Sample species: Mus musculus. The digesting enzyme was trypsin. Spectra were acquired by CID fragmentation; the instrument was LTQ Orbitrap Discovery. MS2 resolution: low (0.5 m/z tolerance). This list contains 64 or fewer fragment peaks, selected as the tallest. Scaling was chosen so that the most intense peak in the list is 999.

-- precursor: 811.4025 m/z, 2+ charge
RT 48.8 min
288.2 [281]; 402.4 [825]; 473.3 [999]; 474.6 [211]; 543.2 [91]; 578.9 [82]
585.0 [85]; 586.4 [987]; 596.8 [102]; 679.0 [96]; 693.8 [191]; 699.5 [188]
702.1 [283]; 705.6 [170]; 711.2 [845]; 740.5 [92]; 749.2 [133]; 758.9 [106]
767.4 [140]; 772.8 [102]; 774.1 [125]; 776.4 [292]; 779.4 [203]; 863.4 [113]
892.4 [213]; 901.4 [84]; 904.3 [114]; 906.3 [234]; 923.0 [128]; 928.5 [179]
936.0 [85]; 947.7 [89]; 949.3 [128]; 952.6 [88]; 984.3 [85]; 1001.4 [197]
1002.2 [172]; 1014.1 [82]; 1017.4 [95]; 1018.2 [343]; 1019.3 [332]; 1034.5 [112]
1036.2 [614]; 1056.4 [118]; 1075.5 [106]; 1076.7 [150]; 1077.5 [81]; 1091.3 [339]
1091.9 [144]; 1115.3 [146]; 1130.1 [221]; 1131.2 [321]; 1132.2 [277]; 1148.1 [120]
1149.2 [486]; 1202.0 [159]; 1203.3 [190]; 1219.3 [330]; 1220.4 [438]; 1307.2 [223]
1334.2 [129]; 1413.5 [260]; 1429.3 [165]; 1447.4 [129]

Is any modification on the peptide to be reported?
Yes. On the peptide: dioxidation on M6.

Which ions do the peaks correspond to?
288.2 (y2 +LR), 473.3 (y4 +AN), 586.4 (y5 +L), 699.5 (y6 +I), 928.5 (y8 +DN), 1091.3 (y9 +M(+31.99)), 1220.4 (y10 +E), 711.2 (y12++ +NS), 923.0 (b8), 1036.2 (b9 +I), 1149.2 (b10 +L), 1447.4 (b13 +ANL), 906.3 (b8-NH3), 1018.2 (b9-H2O), 1131.2 (b10-H2O), 402.4 (y3 or b4), 1203.3 (b11-NH3 or y10-NH3), 1132.2 (b10-H2O iso1)

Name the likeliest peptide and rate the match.
SLNSEM(+31.99)DNILANLR (fairly high)

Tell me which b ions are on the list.
b8, b9, b10 and b13.

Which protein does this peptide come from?
Trifunctional enzyme subunit alpha, mitochondrial (Hadha, Q8BMS1), residues 647 to 660.

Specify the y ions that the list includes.
y2, y4, y5, y6, y8, y9, y10 and y12.